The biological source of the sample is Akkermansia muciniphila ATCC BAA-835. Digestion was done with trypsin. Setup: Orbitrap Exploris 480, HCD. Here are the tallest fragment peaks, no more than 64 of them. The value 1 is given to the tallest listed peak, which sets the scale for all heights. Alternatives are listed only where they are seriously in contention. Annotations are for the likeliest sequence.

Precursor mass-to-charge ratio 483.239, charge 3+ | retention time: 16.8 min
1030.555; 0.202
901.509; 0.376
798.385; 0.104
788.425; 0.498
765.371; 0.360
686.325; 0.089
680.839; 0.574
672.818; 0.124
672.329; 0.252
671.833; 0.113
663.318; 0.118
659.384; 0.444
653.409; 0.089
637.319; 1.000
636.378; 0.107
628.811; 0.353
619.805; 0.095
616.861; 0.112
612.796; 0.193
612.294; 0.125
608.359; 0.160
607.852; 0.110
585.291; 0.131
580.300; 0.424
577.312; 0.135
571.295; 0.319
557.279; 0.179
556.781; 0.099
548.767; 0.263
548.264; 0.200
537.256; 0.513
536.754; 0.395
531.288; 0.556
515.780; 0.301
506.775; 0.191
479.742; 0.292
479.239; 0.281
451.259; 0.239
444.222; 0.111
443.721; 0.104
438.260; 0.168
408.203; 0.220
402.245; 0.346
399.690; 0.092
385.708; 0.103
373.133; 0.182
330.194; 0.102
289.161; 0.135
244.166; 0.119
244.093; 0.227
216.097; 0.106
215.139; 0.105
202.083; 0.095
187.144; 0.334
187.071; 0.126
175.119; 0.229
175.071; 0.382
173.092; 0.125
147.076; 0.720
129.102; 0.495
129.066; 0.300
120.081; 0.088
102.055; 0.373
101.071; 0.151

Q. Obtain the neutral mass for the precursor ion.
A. (m/z − 1.00728) × 3 = 1446.695 Da.

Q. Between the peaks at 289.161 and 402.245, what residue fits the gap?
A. The residue mass of leucine or isoleucine (L/I) is 113.084, which matches the gap of 113.084.

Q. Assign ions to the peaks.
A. y1 175.119, y2 289.161, y3 402.245, y4 531.288, y5 659.384, y5²⁺ 330.194, y6 788.425, y7 901.509, y7²⁺ 451.259, y8 1030.555, y8²⁺ 515.780, y9²⁺ 580.300, y10²⁺ 637.319, y11²⁺ 680.839, b2 175.071, y6-H2O²⁺ 385.708, y8-H2O²⁺ 506.775, y9-H2O²⁺ 571.295, y10-NH3²⁺ 628.811, y11-H2O²⁺ 671.833, y11-NH3²⁺ 672.329, a2 147.076, internal-SN 202.083, internal-NE-CO 216.097, internal-NE 244.093, internal-NEE 373.133, imm E 102.055

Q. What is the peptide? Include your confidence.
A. {"SSNEELEKELNR": "99%"}

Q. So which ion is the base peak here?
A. m/z 637.319 is assigned as y10²⁺, that is, the last 10 residues (NEELEKELNR), charge 2+.